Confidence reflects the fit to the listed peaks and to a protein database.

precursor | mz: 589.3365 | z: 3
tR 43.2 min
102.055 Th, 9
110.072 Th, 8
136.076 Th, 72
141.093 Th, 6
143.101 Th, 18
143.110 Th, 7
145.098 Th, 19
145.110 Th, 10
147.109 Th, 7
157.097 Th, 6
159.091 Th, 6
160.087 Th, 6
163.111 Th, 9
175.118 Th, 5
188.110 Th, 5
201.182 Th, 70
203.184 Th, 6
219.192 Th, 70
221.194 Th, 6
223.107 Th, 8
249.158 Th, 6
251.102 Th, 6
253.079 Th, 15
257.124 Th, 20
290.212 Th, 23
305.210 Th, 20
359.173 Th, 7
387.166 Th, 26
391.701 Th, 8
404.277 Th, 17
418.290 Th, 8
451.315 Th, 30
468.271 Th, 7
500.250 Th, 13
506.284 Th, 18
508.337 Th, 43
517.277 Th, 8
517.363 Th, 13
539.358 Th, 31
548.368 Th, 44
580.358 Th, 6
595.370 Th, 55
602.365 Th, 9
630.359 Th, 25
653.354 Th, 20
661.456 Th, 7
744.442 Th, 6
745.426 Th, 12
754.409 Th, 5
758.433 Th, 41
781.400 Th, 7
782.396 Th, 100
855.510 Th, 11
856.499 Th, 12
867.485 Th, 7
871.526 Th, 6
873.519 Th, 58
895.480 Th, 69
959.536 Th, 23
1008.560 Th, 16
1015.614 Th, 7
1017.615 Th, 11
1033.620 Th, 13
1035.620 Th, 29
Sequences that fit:
#1 [iTRAQ8plex]-GSGFELIYSGK[iTRAQ8plex]: 0.99
PTMs: an iTRAQ 8-plex tag on the N-terminus and an iTRAQ 8-plex tag on K11; Formula: C67[13C]14H128N18[15N]2O23; Theoretical neutral mass: 1764.9872 Da; Explained intensity: 39%; Bonds covered: 8 of 10; Precursor neutral mass: 1764.988 Da; Residues the ladder does not order: G1-G3
Labelled peaks:
y1	451.32
y2	508.34
y3	595.37
y4	758.43
b3	506.28
b4	653.35
b5	782.40
b6	895.48
b7	1008.56
a6	867.49
immonium E	102.06
immonium Y	136.08
intact tag	305.21

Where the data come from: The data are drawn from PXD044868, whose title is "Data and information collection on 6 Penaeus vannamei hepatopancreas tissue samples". This sample is of Penaeus vannamei origin. Conditions of this sample: material: hepatopancreas; treatment: white spot syndrome virus infection; time: 12 h post infection. Enzymatic digestion was performed using trypsin. Run on Q Exactive HF.